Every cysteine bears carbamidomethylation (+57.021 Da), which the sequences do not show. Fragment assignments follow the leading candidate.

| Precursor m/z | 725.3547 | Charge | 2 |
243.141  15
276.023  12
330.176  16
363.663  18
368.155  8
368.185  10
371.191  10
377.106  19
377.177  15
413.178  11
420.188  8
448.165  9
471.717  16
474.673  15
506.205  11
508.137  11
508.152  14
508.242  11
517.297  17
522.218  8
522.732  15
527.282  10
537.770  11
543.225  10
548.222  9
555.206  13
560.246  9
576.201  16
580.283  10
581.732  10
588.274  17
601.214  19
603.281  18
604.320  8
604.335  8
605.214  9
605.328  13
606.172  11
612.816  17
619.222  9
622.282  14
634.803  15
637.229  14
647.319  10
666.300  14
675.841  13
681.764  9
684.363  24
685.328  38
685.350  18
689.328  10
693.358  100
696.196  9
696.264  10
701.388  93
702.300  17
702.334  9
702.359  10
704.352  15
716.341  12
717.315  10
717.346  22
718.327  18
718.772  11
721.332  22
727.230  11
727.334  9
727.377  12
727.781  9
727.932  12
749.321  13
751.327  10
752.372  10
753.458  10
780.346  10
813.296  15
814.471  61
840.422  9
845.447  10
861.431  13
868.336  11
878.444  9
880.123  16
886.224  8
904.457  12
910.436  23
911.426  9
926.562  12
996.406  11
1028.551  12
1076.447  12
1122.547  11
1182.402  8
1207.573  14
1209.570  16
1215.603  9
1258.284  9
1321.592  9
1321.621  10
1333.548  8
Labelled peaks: 517.297 is y5 | 604.335 is y6 +S | 701.388 is y7 +P | 814.471 is y8 +L | 1207.573 is y11 +DM[Oxidation]M | 1321.621 is y12 +N | 243.141 is b2 +KN | 749.321 is b6 | 684.363 is y7-NH3 | 1028.551 is y10-CH4SO | 537.770 is y10-H2O++ | 619.222 is b5-NH3 | 685.328 is b6-CH4SO | 330.176 is a3 | 721.332 is a6 | 693.358 is precursor-CH4SO++
Possible identities: {"KNDM[Oxidation]MLPSGALTR": "55%", "KNDMM[Oxidation]LPSGALTR": "35%"}
Localization is not certain.
Precursor neutral mass: 1448.695 Da

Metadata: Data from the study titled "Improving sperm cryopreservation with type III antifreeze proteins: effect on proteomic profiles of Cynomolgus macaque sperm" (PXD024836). Recorded for this sample: organism: Macaca fascicularis; material: sperm. The sample was digested using trypsin. These spectra were measured on timsTOF Pro.